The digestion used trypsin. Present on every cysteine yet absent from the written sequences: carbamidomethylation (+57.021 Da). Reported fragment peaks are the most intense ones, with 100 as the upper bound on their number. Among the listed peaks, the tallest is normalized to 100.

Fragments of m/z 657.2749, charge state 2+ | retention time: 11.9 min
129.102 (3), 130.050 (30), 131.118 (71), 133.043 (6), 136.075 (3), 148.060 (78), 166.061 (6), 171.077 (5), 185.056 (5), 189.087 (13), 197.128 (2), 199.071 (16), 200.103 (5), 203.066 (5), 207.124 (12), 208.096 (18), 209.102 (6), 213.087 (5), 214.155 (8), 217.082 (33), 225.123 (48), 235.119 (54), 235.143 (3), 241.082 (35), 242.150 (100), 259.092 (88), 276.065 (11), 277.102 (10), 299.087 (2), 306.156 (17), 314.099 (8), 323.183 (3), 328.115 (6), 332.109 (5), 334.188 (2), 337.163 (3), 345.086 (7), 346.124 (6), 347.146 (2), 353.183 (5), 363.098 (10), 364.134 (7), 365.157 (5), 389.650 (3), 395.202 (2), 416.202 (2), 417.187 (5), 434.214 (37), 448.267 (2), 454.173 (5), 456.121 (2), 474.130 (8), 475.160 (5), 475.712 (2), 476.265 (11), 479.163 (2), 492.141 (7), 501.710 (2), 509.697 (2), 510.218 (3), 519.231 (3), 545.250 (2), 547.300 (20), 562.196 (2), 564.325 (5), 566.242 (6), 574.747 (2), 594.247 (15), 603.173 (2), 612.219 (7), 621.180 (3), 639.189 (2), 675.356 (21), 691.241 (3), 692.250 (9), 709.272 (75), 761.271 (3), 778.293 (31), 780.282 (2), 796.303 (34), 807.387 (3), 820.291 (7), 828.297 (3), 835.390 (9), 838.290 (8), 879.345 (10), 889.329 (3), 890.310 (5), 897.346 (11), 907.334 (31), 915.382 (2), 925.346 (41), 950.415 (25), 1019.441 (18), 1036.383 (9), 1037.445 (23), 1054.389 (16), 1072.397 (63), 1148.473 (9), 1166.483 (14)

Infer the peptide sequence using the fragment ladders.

The precursor has m/z 657.2749 and charge 2+, which gives a neutral mass of 1312.535 Da.

From the C-terminus, the y series, with water plus one proton (19.018) as its origin:
y1 148.060: +129.042 = E
y2 277.102: +129.042 = E
y3 364.134: +87.032 = S
y4 479.163: +115.029 = D
y5 639.189: +160.026 = C(+57.02)
y7 838.290: +199.101 = a gap that could be A + Q
y9 1072.397: +234.107 = a gap that could be A + Y, or F + S, or H + P
Taking the last y ion from MH+ leaves 241.15 = a gap that could be L/I + Q

From the N-terminus, the b series, with one proton (1.007) as its origin:
b2 242.150: +241.143 = a gap that could be L/I + Q
b4 476.265: +234.115 = a gap that could be A + Y, or F + S, or H + P
b5 547.300: +71.035 = A
b6 675.356: +128.056 = Q
b7 835.390: +160.034 = C(+57.02)
b8 950.415: +115.025 = D
b9 1037.445: +87.030 = S
b10 1166.483: +129.038 = E
Interval from the last b ion to the full peptide (MH+ less H2O): 129.05 = E

Putting the steps together: <gap 241.143><gap 234.115>AQCDSEE. This is not a full sequence.

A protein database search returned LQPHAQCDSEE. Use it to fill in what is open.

- LQ: calculated 241.143, observed 241.143
- PH: calculated 234.112, observed 234.115
Whole peptide: calculated 1312.535 Da, measured 1312.535.

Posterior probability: 99%
Labelled peaks: 130.050 y1-H2O+, 133.043 imm C(cam), 148.060 y1+, 185.056 internal DS-H2O, 189.087 internal SE-CO, 199.071 internal SE-H2O, 200.103 internal AQ, 203.066 internal DS, 207.124 internal PH-CO, 209.102 internal HA, 214.155 a2+, 217.082 internal SE, 225.123 b2-NH3+, 235.119 internal PH, 242.150 b2+, 259.092 y2-H2O+, 276.065 internal CD, 277.102 y2+, 306.156 internal PHA, 314.099 internal DSE-H2O, 332.109 internal DSE, 337.163 internal HAQ, 345.086 internal CDS-H2O, 346.124 y3-H2O+, 363.098 internal CDS, 364.134 y3+, 434.214 internal QPHA, 448.267 a4+, 475.160 internal AQCD, 475.712 b8++, 476.265 b4+, 479.163 y4+, 492.141 internal CDSE, 510.218 b9-H2O++, 519.231 b9++, 547.300 b5+, 574.747 b10-H2O++, 594.247 internal PHAQC, 621.180 y5-H2O+, 639.189 y5+, 675.356 b6+, 709.272 internal PHAQCD, 820.291 y7-H2O+, 835.390 b7+, 838.290 y7+, 950.415 b8+, 1019.441 b9-H2O+, 1037.445 b9+, 1054.389 y9-H2O+, 1072.397 y9+, 1148.473 b10-H2O+, 1166.483 b10+